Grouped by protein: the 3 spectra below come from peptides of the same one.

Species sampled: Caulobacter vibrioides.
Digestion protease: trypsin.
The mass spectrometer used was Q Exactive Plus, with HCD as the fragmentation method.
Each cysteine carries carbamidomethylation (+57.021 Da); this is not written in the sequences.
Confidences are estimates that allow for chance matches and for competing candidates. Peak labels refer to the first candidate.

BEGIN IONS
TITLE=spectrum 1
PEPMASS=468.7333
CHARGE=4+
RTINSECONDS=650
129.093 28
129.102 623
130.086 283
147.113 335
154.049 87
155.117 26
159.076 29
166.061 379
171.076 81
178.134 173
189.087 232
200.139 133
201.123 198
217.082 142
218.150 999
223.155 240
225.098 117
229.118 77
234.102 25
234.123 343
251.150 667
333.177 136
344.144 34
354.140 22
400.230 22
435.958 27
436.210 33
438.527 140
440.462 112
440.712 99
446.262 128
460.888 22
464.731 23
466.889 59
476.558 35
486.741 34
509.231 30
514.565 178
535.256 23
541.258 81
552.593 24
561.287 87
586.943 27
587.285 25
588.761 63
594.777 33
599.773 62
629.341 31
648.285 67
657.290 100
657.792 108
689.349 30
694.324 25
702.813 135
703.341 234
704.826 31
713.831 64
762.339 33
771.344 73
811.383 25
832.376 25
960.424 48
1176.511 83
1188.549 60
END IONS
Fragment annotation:
147.113  y1 +K
218.150  y2 +A
333.177  y3 +D
446.262  y4 +L
561.287  y5 +D
689.349  y7 +GA
811.383  y15++
541.258  y15+++
586.943  y16+++ +H
440.462  y16++++
251.150  b2 +LH
713.831  b13++
129.102  y1-H2O
130.086  y1-NH3
200.139  y2-H2O
201.123  y2-NH3
704.826  b13-H2O++
223.155  a2
159.076  int. TG
189.087  int. SE-CO
217.082  int. SE
225.098  int. HS
229.118  int. DL
344.144  int. DLD
354.140  int. HSE
400.230  int. DRK
440.712  y16++++ isotope
Putative peptide: LHSESEDRKTGADLDAK
Conf.: confident
Alternatives: none

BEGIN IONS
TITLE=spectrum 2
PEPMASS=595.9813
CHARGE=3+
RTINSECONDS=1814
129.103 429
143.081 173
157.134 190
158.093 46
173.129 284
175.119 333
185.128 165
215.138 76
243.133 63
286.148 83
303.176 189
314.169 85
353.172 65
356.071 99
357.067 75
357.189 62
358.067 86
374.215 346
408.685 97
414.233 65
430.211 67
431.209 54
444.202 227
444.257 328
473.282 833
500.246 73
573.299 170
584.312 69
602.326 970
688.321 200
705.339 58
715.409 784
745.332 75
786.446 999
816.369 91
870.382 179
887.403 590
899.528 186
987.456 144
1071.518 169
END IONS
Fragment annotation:
175.119  y1 +R
303.176  y2 +Q
374.215  y3 +A
473.282  y4 +V
602.326  y5 +E
715.409  y6 +L
786.446  y7 +A
899.528  y8 +L
143.081  b2 +AA
816.369  b8
408.685  b8++
887.403  b9 +A
444.202  b9++
1071.518  b11 +LA
158.093  y1-NH3
286.148  y2-NH3
357.189  y3-NH3
584.312  y5-H2O
870.382  b9-NH3
157.134  int. AL-CO
185.128  int. AL
215.138  int. LE-CO
243.133  int. LE
314.169  int. ALE
431.209  int. MNKG
Putative peptide: AAMNKGDQALALEVAQR
Conf.: confident
Alternatives: none

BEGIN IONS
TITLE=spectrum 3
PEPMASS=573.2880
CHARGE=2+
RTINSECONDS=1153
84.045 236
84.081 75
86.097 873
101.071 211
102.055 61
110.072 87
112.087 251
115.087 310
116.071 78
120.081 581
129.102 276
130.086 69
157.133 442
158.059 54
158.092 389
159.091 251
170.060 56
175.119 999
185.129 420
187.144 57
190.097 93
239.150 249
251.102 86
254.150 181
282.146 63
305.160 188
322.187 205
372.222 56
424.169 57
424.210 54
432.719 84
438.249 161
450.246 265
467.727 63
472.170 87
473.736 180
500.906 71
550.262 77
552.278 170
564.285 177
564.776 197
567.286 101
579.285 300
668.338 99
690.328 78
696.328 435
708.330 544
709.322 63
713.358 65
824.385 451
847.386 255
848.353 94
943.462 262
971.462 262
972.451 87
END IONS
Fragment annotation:
175.119  y1 +R
322.187  y2 +F
450.246  y3 +Q
579.285  y4 +E
708.330  y5 +E
432.719  y6++ +R
282.146  b3 +[Gln->pyro-Glu]-QAV
438.249  b4 +R
567.286  b5 +E
696.328  b6 +E
824.385  b7 +Q
971.462  b8 +F
158.092  y1-NH3
305.160  y2-NH3
690.328  y5-H2O
424.210  y6-NH3++
473.736  y7-NH3++
550.262  b5-NH3
84.045  a1
254.150  a3
668.338  a6
943.462  a8
564.285  p-H2O++
564.776  p-NH3++
101.071  Q immonium
102.055  E immonium
112.087  R-NH3 immonium
120.081  F immonium
Putative peptide: [Gln->pyro-Glu]-QAVREEQFR
Conf.: confident
Alternatives: none

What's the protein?
PspA/IM30 family regulatory protein (CCNA_02447, A0A0H3CC43).

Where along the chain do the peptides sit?
AAMNKGDQALALEVAQR (79-95), QAVREEQFR (179-187), LHSESEDRKTGADLDAK (188-204).

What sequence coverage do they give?
covered=43; length=252 residues; coverage=17%